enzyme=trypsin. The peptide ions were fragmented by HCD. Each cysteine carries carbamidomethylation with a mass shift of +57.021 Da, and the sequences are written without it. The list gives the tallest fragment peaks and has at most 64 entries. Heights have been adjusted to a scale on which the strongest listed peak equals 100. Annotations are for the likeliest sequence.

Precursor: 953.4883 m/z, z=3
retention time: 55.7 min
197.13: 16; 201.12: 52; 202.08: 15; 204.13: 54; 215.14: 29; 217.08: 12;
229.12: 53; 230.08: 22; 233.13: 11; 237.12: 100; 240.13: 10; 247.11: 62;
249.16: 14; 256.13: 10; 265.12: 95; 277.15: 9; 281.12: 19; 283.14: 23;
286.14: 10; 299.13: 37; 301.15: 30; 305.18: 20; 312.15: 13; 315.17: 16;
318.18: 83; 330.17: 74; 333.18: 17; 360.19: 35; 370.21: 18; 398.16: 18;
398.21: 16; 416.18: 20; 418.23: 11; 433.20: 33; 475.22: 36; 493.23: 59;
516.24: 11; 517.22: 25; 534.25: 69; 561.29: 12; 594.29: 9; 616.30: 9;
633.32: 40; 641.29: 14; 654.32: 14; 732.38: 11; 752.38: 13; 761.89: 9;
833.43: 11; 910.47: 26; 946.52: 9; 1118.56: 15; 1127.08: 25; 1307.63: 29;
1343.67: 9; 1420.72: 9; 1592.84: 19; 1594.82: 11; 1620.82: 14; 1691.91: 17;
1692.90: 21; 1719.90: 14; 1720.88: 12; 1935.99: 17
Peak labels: 204.13 [y2 +GK], 318.18 [y3 +N], 433.20 [y4 +D], 534.25 [y5 +T], 633.32 [y6 +V], 732.38 [y7 +V], 833.43 [y8 +T], 946.52 [y9 +I], 1343.67 [y13], 1127.08 [y21^2], 265.12 [b2 +YT], 493.23 [b4 +ID], 301.15 [y3-NH3], 416.18 [y4-NH3], 516.24 [y5-H2O], 517.22 [y5-NH3], 1118.56 [y21-NH3^2], 247.11 [b2-H2O], 360.19 [b3-H2O], 475.22 [b4-H2O], 1594.82 [b14-H2O], 237.12 [a2], 197.13 [internal TI-H2O], 201.12 [internal TV], 202.08 [internal SN], 215.14 [internal TI], 217.08 [internal TD], 229.12 [internal ID], 281.12 [internal PSN-H2O], 283.14 [internal PGQ], 299.13 [internal PSN], 312.15 [internal TID-H2O], 330.17 [internal TID], 641.29 [internal PSNVNE]
What it could be:
1. YTIDLPSNVNEIRPGQDITVVTDNGK | fairly confident
Mass error: -0.9 ppm; Matched intensity: 73%; Bond coverage: 12 of 25; Order not fixed by the main ion series: Y1-T2, I3-D4, P6-R13, P14-D17, G25-K26